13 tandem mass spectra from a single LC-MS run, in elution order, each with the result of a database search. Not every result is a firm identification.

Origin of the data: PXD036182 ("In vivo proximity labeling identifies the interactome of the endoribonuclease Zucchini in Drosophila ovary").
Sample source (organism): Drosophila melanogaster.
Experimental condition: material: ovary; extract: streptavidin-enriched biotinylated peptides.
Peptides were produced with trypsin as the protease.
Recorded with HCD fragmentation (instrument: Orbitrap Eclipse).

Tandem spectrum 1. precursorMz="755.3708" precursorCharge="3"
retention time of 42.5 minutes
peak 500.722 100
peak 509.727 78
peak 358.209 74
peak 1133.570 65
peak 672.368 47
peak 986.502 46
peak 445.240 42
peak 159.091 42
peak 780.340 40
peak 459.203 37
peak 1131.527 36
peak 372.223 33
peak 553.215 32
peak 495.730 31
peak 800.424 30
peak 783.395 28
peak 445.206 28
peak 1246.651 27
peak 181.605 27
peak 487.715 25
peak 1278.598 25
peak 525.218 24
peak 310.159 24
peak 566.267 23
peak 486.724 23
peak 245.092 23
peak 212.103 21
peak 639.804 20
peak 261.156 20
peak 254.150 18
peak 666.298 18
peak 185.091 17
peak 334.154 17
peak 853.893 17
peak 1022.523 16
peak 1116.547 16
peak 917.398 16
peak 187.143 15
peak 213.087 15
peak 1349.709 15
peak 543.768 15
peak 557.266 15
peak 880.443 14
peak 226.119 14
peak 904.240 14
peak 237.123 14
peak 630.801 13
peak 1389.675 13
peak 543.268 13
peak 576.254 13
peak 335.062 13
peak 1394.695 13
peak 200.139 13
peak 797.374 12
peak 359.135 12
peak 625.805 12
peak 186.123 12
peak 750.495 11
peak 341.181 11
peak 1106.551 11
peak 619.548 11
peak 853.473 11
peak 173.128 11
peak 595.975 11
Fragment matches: immonium W at 159.091, internal SP at 185.091, internal PN at 212.103, b2 at 245.092, y2 at 261.156, internal FW at 334.154, y3-NH3 at 341.181, y3 at 358.209, b4 at 359.135, y4 at 445.240, b9²⁺ at 459.203, b10-H2O²⁺ at 500.722, b10²⁺ at 509.727, a6 at 525.218, b6 at 553.215, b11-H2O²⁺ at 557.266, b11²⁺ at 566.267, internal FWQN at 576.254, b12-H2O²⁺ at 630.801, b12²⁺ at 639.804, b7 at 666.298, y6 at 672.368, b8 at 780.340, y7-NH3 at 783.395, y7 at 800.424, b15²⁺ at 853.893, b9 at 917.398, y8 at 986.502, y9-NH3 at 1116.547, b11 at 1131.527, y9 at 1133.570, y10 at 1246.651, b12 at 1278.598
First choice: FN(-17.03)GGGHINHTIFWQNLSPNK (prob. 70%)

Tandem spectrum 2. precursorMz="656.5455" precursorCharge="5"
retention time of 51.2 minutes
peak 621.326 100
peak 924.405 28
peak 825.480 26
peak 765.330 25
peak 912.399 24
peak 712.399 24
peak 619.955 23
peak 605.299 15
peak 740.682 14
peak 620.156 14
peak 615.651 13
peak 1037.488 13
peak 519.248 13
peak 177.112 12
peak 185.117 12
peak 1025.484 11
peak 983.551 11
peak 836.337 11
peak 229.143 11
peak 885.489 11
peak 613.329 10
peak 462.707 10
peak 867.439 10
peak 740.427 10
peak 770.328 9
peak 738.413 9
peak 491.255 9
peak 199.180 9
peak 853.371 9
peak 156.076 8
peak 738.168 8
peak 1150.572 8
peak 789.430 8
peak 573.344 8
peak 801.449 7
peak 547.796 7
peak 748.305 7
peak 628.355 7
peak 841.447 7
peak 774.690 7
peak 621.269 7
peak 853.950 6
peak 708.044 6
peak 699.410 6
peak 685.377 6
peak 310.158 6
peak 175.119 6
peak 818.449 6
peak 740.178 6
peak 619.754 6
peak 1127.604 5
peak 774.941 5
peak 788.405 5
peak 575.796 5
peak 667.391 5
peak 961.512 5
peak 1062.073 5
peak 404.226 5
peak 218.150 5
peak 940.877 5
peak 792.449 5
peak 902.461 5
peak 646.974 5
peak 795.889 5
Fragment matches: y1 at 175.119, y3 at 404.226, y4 at 491.255, b9²⁺ at 547.796, y5 at 605.299, b10²⁺ at 621.326, y6-NH3 at 748.305, y6 at 765.330, y15-H2O²⁺ at 902.461, y7 at 912.399, y8 at 1025.484
First choice: QKVHC(+57.02)LNTLFSKLQINQSIIFC(+57.02)NSTQR isolated at M+1 (prob. 90%)
From protein: ATP-dependent RNA helicase me31b (me31B, P23128) | Position in protein: 281-307 | Order not shown by the fragments: Q1-L9, S11-I19, T25-Q26

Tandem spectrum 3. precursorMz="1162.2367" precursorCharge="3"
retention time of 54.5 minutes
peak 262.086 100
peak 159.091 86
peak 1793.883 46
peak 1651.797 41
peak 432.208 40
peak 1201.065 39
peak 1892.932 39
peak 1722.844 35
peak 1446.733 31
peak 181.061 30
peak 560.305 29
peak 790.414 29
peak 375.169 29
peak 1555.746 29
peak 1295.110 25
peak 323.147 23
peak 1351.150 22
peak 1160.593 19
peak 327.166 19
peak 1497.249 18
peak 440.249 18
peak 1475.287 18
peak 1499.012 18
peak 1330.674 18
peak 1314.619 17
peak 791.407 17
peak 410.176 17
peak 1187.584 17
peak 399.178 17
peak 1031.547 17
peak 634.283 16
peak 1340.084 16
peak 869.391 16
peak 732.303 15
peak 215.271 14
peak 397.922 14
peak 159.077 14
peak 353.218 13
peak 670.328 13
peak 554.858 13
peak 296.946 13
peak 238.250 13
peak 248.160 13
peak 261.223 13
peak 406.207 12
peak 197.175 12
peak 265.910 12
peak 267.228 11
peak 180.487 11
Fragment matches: b2 at 262.086, b3 at 375.169, b6 at 634.283, y7 at 790.414, y10 at 1031.547, y11 at 1160.593, y16 at 1651.797, y17 at 1722.844, y18 at 1793.883, y19 at 1892.932
First choice: NM(+15.99)ITGTSQADC(+57.02)AVLIVAAGTGEFEAGISKNGQTR isolated at M+1 (prob. 90%)
Order not shown by the fragments: N1-M2, T4-T6, S7-I15, G19-F23, A25-I27, S28-R34

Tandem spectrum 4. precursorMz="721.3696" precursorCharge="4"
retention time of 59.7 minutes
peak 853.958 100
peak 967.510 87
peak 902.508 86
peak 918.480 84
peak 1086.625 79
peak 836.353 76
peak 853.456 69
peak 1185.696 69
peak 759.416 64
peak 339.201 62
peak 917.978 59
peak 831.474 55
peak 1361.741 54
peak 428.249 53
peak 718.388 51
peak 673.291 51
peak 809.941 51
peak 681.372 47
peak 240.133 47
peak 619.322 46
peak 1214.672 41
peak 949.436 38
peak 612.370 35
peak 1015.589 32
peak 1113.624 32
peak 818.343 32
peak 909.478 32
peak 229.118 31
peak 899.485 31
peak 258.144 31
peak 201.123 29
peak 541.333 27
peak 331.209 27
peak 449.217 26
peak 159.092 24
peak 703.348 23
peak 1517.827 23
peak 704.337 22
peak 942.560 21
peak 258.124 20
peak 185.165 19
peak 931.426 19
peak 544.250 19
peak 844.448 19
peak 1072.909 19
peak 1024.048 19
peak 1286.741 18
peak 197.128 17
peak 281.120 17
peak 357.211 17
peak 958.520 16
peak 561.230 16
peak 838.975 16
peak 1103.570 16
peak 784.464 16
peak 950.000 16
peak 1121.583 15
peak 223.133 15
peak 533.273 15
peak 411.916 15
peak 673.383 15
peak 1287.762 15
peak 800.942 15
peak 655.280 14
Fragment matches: immonium W at 159.092, internal VE-CO at 201.123, internal VE at 229.118, internal TGV-H2O at 240.133, b2 at 258.124, internal TGV at 258.144, internal IDK at 357.211, internal IDKA at 428.249, b6 at 544.250, b7-H2O at 655.280, b7 at 673.291, y12²⁺ at 681.372, y14²⁺ at 759.416, y7 at 784.464, y15-H2O²⁺ at 800.942, y15²⁺ at 809.941, b8-H2O at 818.343, b8 at 836.353, y16-H2O²⁺ at 844.448, y16²⁺ at 853.456, y16²⁺ isotope at 853.958, y8 at 899.485, y17²⁺ at 917.978, y17²⁺ isotope at 918.480, b9-H2O at 931.426, b9 at 949.436, y18²⁺ at 967.510, y19²⁺ at 1024.048, y10 at 1113.624, y11 at 1214.672, y12 at 1361.741, y14 at 1517.827
First choice: WASAGAEYIVESTGVFTTIDKASTHLK (prob. 98%)
Mass error: -0.2 ppm | From protein: Glyceraldehyde-3-phosphate dehydrogenase 2 (Gapdh2, P07487) | Position in protein: 84-110 | Order not shown by the fragments: W1-A2, S3-A6, G14-V15, T18-I19, K21-K27

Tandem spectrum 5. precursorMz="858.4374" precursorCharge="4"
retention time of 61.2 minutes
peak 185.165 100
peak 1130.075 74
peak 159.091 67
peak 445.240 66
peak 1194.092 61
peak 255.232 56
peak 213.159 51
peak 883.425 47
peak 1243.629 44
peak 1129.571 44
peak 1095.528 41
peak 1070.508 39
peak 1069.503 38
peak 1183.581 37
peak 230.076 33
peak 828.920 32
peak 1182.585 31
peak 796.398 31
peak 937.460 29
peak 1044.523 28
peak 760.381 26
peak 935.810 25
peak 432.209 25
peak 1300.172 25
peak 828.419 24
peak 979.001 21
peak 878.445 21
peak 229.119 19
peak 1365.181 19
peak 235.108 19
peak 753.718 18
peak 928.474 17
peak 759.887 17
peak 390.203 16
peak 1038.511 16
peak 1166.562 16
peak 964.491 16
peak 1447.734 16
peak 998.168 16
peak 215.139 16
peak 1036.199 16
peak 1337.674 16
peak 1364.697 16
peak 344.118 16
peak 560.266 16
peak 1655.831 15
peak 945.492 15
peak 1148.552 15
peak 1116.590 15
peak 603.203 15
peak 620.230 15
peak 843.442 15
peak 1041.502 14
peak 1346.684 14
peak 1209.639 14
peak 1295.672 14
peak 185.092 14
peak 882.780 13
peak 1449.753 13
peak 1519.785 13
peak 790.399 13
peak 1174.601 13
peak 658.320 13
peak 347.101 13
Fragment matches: internal PS at 185.092, a2 at 185.165, b2 at 213.159, internal VE at 229.119, internal ND at 230.076, internal NDN at 344.118, internal FEI at 390.203, y5 at 445.240, y6 at 560.266, y15²⁺ at 759.887, y8 at 760.381, y23³⁺ at 796.398, y16²⁺ at 828.419, y16²⁺ isotope at 828.920, y18²⁺ at 928.474, y9 at 945.492, y19²⁺ at 979.001, b9 at 1044.523, b31³⁺ at 1095.528, y22²⁺ at 1129.571, y22²⁺ isotope at 1130.075, y11 at 1174.601, y23²⁺ at 1194.092, y25²⁺ at 1300.172, y13 at 1346.684, y26²⁺ at 1364.697, y14 at 1447.734, y16 at 1655.831
First choice: VINDNFEIVEGLMTTVHATTATQK(+57.02)TVDGPSGK (prob. 90%)
Mass error: +3.5 ppm | Order not shown by the fragments: V1-I2, N3-F6, I8-V9, G11-M13, T15-V16, T20-A21, T22-Q23, T25-V26, G28-G31

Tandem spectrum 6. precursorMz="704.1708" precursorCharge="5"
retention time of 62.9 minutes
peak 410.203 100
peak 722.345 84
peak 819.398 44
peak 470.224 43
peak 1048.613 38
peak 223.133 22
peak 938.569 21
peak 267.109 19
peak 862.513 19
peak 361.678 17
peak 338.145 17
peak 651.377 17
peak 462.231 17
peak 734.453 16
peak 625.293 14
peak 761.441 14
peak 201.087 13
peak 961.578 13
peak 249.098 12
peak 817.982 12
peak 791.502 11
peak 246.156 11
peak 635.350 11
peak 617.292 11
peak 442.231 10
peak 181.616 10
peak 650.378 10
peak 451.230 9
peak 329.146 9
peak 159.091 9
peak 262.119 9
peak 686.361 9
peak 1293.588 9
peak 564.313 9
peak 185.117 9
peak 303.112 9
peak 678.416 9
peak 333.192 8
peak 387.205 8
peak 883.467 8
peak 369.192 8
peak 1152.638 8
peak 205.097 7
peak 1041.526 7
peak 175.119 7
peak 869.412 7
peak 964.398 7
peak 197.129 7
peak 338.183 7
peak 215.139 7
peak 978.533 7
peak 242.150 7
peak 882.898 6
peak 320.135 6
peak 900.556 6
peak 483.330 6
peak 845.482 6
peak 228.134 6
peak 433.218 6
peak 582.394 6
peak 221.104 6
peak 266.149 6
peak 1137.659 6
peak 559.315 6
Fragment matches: y1 at 175.119, internal TL-H2O at 197.129, internal EA at 201.087, internal TL at 215.139, internal QL at 242.150, y2 at 246.156, b2-H2O at 249.098, b2 at 267.109, b3-H2O at 320.135, b3 at 338.145, y6²⁺ at 361.678, y7²⁺ at 410.203, b4-H2O at 433.218, b4 at 451.230, y4 at 462.231, internal KQLI at 483.330, b5 at 564.313, y5 at 625.293, b6 at 635.350, y6 at 722.345, b14²⁺ at 761.441, b15²⁺ at 817.982, y7 at 819.398, y16-H2O²⁺ at 882.898, b8 at 883.467, b9-H2O at 978.533, b11 at 1152.638
First choice: EHALLAFTLGVKQLIVGVNKM(+15.99)DSSEPPYSEAR isolated at M+1 (prob. 90%)
From protein: Elongation factor 1-alpha 1 (eEF1alpha1, P08736) | Position in protein: 135-166 | Order not shown by the fragments: E1-H2, F7-T8, L9-V11, K12-L14, V16-E25, S29-E30

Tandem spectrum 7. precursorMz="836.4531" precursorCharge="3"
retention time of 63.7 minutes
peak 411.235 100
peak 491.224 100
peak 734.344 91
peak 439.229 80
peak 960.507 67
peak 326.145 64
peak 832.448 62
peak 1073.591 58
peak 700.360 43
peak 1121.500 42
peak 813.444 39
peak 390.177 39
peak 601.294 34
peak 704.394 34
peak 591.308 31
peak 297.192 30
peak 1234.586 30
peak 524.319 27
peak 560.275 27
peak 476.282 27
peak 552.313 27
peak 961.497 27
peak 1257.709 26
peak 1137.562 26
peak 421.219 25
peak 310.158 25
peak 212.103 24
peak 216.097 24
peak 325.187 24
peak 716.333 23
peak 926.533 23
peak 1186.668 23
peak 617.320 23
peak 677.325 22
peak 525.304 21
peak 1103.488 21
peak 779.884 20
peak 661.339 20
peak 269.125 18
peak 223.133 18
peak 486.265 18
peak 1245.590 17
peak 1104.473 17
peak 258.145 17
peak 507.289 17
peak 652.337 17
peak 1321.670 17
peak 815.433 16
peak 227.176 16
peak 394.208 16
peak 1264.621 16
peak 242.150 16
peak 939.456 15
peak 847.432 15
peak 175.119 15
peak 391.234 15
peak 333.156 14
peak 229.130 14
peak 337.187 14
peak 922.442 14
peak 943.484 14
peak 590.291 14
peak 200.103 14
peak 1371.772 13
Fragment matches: y1 at 175.119, b2 at 200.103, internal GTG at 216.097, b3-H2O at 269.125, b4-H2O at 326.145, y4 at 476.282, b12-H2O²⁺ at 560.275, y5 at 591.308, b14-H2O²⁺ at 652.337, b14²⁺ at 661.339, y6 at 704.394, y7 at 832.448, y8-NH3 at 943.484, y8 at 960.507, y9 at 1073.591, b12 at 1137.562, y10 at 1186.668, y11 at 1257.709, b14 at 1321.670
First choice: AQSGTGKTATFSIAILQQIDTSIR (prob. 90%)
Mass error: -0.7 ppm | Order not shown by the fragments: A1-Q2, S3-S12, T21-I23

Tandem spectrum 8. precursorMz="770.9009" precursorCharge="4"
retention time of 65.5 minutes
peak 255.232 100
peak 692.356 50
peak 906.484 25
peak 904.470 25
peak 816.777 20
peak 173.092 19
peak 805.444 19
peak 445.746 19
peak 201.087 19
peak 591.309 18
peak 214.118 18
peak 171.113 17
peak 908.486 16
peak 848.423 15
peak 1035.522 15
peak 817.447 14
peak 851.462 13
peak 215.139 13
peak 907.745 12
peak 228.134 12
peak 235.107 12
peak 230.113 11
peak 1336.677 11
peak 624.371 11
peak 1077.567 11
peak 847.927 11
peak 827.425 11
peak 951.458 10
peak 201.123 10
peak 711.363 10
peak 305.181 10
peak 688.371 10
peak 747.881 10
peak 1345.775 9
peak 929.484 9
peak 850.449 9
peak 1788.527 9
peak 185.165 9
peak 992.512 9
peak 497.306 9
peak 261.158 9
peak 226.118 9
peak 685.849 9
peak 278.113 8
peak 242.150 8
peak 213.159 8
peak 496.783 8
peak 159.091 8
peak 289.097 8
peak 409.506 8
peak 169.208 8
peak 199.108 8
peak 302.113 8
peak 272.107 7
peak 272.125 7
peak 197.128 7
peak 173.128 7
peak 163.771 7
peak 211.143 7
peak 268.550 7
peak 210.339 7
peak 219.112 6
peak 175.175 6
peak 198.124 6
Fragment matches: y2-NH3 at 201.123, b2 at 214.118, y3 at 305.181, y6 at 591.309, y7 at 692.356, y14-H2O²⁺ at 747.881, y8 at 805.444, y9 at 906.484, b16²⁺ at 908.486, y10 at 1035.522
First choice: VNYETTLFIVASKTFTTQETITNATSAK isolated at M+1 (prob. 90%)
From protein: Glucose-6-phosphate isomerase (Pgi, P52029) | Position in protein: 203-230 | Order not shown by the fragments: V1-N2, Y3-T16, T17-Q18, N23-T25, S26-K28

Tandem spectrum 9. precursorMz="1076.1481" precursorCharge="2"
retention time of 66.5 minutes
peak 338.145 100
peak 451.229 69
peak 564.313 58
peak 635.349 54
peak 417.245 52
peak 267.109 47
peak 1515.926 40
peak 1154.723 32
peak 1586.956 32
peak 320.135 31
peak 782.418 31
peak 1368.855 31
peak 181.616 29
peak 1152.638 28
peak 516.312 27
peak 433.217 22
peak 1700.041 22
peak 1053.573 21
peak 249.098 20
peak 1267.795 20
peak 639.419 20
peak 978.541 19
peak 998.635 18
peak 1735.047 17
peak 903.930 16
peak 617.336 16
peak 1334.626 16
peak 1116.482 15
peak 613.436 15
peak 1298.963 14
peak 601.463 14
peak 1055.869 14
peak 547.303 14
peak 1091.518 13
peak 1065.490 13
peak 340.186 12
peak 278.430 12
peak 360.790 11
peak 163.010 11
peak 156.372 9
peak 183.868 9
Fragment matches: b2-H2O at 249.098, b2 at 267.109, b3-H2O at 320.135, b3 at 338.145, y4 at 417.245, b4-H2O at 433.217, b4 at 451.229, y5 at 516.312, b5 at 564.313, b6-H2O at 617.336, b6 at 635.349, b7 at 782.418, b9-H2O at 978.541, y9 at 998.635, b10 at 1053.573, b11 at 1152.638, y11 at 1154.723, y13 at 1368.855, y14 at 1515.926, y15 at 1586.956, y16 at 1700.041
First choice: EHALLAFTLGVKQLIVGVNK isolated at M+1 (prob. 90%)
Order not shown by the fragments: E1-H2, T8-L9, K12-I15, G17-K20

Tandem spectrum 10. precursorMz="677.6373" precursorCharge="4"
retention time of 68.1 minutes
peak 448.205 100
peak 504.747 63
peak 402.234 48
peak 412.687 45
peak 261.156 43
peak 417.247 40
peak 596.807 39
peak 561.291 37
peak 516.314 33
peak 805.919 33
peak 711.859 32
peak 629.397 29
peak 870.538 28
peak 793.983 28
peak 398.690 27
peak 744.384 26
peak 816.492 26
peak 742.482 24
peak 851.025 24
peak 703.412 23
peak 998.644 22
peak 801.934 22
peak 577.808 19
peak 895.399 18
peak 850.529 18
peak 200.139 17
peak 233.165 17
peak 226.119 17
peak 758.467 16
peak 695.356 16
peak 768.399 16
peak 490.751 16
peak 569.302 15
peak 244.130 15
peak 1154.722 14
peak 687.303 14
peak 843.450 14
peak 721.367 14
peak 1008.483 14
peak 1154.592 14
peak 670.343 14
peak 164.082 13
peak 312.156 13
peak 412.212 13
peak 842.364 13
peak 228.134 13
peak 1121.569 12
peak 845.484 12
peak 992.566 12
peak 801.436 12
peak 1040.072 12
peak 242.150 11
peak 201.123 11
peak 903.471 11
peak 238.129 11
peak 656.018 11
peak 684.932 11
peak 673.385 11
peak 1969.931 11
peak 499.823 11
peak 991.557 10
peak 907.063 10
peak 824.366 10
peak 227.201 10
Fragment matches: internal QL at 242.150, y2-NH3 at 244.130, y2 at 261.156, b7²⁺ at 412.687, y4 at 417.247, b8²⁺ at 448.205, y9²⁺ at 499.823, b9²⁺ at 504.747, y5 at 516.314, b10²⁺ at 561.291, b11²⁺ at 596.807, y6 at 629.397, b18³⁺ at 656.018, b12²⁺ at 670.343, p-NH3⁴⁺ at 673.385, y13²⁺ at 684.932, b6 at 687.303, b13-H2O²⁺ at 711.859, y7 at 742.482, y14²⁺ at 758.467, b14-H2O²⁺ at 768.399, y15²⁺ at 793.983, b15²⁺ at 805.919, b7 at 824.366, y16²⁺ at 850.529, y16²⁺ isotope at 851.025, y8 at 870.538, b8 at 895.399, y17²⁺ at 907.063, y9 at 998.644, b9 at 1008.483, b19²⁺ at 1040.072, b10 at 1121.569, y11 at 1154.722
First choice: N(+0.98)GQTREHALLAFTLGVKQLIVGVNK (prob. 65%) / NGQ(+0.98)TREHALLAFTLGVKQLIVGVNK (prob. 25%)
Too few site-determining ions to place the modification firmly.

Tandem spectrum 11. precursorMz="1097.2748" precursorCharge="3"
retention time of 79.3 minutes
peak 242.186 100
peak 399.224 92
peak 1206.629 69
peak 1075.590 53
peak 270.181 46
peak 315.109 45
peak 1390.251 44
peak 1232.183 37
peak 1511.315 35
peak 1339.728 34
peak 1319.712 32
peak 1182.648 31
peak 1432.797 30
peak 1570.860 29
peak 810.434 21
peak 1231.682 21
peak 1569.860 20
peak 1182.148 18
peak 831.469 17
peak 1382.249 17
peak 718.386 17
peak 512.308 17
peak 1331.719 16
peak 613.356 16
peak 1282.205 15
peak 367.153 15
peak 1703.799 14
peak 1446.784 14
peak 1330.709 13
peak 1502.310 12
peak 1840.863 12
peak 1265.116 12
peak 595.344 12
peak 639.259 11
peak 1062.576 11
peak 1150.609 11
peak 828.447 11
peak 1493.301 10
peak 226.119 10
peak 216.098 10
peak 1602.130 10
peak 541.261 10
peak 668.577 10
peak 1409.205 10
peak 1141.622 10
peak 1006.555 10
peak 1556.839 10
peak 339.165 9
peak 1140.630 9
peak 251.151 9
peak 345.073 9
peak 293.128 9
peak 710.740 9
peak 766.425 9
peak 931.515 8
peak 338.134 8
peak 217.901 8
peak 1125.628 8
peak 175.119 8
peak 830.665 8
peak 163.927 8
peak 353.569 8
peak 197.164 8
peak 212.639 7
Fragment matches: y1 at 175.119, internal TN at 216.098, internal PQ at 226.119, a2 at 242.186, internal IH at 251.151, b2 at 270.181, b3 at 399.224, b4 at 512.308, b5-H2O at 595.344, b5 at 613.356, internal PQEIIH at 718.386, y8 at 766.425, b7-H2O at 810.434, b7 at 828.447, y12 at 1062.576, y22²⁺ at 1075.590, b10 at 1140.630, y24²⁺ at 1182.148, b22-H2O²⁺ at 1182.648, y14 at 1206.629, y25²⁺ at 1231.682, y25²⁺ isotope at 1232.183, y26²⁺ at 1282.205, y15 at 1319.712, y27-NH3²⁺ at 1330.709, y16 at 1432.797, y30-NH3²⁺ at 1502.310, y17 at 1569.860, y17 isotope at 1570.860
First choice: (+57.02)-LVELTNTVNVPQEIIHLIGSGPAAHVAGVAGR (prob. 40%)

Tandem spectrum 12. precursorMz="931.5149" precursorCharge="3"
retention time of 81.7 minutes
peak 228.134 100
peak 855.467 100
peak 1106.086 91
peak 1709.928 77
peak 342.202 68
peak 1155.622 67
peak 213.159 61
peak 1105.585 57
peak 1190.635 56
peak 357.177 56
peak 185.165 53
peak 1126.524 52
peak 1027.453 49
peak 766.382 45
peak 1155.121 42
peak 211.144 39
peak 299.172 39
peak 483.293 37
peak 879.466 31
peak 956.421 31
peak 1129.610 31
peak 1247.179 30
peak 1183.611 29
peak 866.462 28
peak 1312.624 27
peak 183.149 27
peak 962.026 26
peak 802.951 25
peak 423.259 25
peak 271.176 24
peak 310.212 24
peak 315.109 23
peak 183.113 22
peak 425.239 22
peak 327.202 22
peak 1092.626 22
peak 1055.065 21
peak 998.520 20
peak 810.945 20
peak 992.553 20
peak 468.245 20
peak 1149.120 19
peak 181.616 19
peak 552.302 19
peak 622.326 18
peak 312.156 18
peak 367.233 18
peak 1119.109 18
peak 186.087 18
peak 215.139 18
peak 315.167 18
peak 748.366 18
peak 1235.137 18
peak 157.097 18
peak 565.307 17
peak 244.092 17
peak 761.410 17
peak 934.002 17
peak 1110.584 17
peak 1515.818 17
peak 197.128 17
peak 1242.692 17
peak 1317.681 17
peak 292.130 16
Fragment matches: a2 at 185.165, b2 at 213.159, internal NTV at 315.167, b3 at 342.202, internal PQEI at 468.245, y6 at 565.307, y7 at 622.326, y9-H2O at 748.366, y9 at 766.382, y17²⁺ at 855.467, y10 at 879.466, y19²⁺ at 962.026, y11 at 992.553, y22-NH3²⁺ at 1110.584, y22²⁺ at 1119.109, y12 at 1129.610, y13 at 1242.692, y17 at 1709.928
First choice: LVELTNTVNVPQEIIHLIGSGPAAHVA (prob. 90%)
Mass error: -0.1 ppm | Order not shown by the fragments: L1-V2, L4-T5, N6-V8, N9-V10, P11-I14, G19-S20, P22-A27
Probable second peptide in the scan: GVAALAVTLEFDERQVLISNLEYLK, charge 3, m/z 931.18; its peaks: b2 at 157.097, b3 at 228.134, b4 at 299.172, y3 at 423.259, b6 at 483.293, y4 at 552.302, y7 at 866.462, y9 at 1092.626

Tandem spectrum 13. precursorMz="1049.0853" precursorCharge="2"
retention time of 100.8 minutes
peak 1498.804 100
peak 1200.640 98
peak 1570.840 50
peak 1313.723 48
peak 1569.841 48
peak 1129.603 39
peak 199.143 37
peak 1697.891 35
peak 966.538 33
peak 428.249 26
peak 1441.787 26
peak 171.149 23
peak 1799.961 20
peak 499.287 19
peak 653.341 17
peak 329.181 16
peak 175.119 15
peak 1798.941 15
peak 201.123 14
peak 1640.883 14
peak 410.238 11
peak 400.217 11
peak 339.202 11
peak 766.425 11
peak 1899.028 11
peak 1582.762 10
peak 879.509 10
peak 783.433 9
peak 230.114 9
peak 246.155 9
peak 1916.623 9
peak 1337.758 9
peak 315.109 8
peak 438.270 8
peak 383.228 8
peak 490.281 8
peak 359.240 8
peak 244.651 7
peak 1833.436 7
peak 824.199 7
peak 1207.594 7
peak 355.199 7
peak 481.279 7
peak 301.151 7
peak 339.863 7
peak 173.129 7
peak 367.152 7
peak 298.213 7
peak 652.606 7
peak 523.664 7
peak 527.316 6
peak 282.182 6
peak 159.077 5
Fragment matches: internal TG at 159.077, a2 at 171.149, internal VT-CO at 173.129, y1 at 175.119, b2 at 199.143, internal VT at 201.123, internal TGA at 230.114, y2 at 246.155, b3 at 298.213, internal TGAA at 301.151, internal VTGA at 329.181, y3 at 359.240, b5-H2O at 438.270, y4 at 490.281, b6 at 527.316, y5 at 653.341, y6 at 766.425, b9 at 783.433, y7 at 879.509, y8 at 966.538, y9 at 1129.603, y10 at 1200.640, y11 at 1313.723, y12 at 1441.787, y13 at 1498.804, y14 at 1569.841, y14 isotope at 1570.840, y15 at 1640.883, y16 at 1697.891, y17 at 1798.941
First choice: VVVTGAAGQIAYSLLYMIAR isolated at M+1 (prob. 99%)
From protein: Malate dehydrogenase (Mdh1, Q8MQS7) | Position in protein: 7-26 | Order not shown by the fragments: none